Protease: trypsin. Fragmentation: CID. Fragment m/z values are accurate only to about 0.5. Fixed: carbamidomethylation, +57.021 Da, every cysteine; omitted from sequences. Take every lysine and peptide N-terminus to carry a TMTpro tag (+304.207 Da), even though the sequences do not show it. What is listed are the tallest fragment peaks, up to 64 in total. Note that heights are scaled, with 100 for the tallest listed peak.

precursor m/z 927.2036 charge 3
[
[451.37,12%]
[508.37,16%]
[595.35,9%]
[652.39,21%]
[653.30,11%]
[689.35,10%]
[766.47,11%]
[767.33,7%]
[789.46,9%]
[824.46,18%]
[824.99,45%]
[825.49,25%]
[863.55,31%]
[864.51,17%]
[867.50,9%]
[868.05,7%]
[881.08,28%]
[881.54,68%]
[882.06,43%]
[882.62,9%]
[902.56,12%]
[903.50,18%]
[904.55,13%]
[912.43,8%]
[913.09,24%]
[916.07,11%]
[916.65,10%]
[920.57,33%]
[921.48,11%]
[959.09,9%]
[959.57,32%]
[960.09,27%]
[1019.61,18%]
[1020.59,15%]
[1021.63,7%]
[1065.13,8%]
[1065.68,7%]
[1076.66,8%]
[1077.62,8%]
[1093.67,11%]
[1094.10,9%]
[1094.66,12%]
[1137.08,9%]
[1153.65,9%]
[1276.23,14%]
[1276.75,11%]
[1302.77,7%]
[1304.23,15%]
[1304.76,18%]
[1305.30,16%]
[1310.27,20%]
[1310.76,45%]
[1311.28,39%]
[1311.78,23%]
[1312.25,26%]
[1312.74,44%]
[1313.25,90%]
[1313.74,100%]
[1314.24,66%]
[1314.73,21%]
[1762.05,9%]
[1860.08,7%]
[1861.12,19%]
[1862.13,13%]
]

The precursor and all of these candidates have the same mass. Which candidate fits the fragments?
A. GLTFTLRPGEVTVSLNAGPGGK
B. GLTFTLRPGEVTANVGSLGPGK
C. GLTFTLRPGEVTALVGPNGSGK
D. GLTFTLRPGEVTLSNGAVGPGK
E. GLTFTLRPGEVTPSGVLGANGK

C. b and y ion matches: 11 for A, 13 for B, 16 for C, 9 for D and 13 for E.

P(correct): 0.99
Fragment assignments: 451.37 y1, 508.37 y2, 595.35 y3, 652.39 y4, 766.47 y5, 863.55 y6, 920.57 y7, 1019.61 y8, 1304.76 y11, 1093.67 b7, 881.08 b14^2, 1860.08 b15, 959.09 b16^2, 1137.08 b20^2, 902.56 y7-H2O, 903.50 y7-NH3, 913.09 y16-H2O^2, 1076.66 b7-NH3, 1065.68 a7, 824.46 b5 or b13^2, 1094.10 y19-NH3^2 or y19-H2O^2, 653.30 y4 iso1, 767.33 y5 iso1, 864.51 y6 iso1, 904.55 y7-NH3 iso1, 921.48 y7 iso1, 1020.59 y8 iso1